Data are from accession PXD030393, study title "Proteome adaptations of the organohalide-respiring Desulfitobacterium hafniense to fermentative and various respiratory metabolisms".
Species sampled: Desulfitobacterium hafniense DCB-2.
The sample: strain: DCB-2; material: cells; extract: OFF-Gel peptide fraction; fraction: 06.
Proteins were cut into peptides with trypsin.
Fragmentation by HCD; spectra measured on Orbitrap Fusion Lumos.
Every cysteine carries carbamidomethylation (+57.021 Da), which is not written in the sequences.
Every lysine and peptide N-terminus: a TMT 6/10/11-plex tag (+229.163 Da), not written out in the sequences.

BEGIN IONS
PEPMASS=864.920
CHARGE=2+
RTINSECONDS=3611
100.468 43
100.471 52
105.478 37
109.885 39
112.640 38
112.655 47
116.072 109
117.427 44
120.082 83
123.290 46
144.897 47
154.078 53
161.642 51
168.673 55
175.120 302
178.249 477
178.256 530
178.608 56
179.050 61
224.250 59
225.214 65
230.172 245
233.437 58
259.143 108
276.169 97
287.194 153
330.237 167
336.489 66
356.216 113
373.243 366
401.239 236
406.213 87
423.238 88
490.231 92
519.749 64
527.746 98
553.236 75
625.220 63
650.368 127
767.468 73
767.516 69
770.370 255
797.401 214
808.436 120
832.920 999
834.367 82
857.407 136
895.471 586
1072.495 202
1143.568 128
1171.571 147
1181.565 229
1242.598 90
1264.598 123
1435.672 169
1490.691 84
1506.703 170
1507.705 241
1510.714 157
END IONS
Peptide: GNM[Oxidation]GNDSGTGVAFTR
Certainty: 99%
Lower-ranked matches: none
Modifications: oxidation on M3
Cleavages seen: 9 of 14
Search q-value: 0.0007
Protein: Pyruvate, phosphate dikinase (Dhaf_4251, B8FUI7)
Residues: 245-259
Protein's organism: Desulfitobacterium hafniense
Measured neutral mass: 1727.825 Da
Order not fixed by the main ion series: G4-D6, G8-T9, G10-A12
Interpreted peaks: 175.120: y1; 276.169: y2; 423.238: y3; 650.368: y6; 808.436: y8; 895.471: y9; 1181.565: y12; 287.194: b1; 401.239: b2; 834.367: b6; 259.143: y2-NH3; 406.213: y3-NH3; 1264.598: y13-CH4SO; 770.370: b6-CH4SO; 857.407: b7-CH4SO; 1072.495: b10-CH4SO; 1171.571: b11-CH4SO; 1242.598: b12-CH4SO; 373.243: a2; 832.920: parent-CH4SO^2; 120.082: imm F; 230.172: tag ion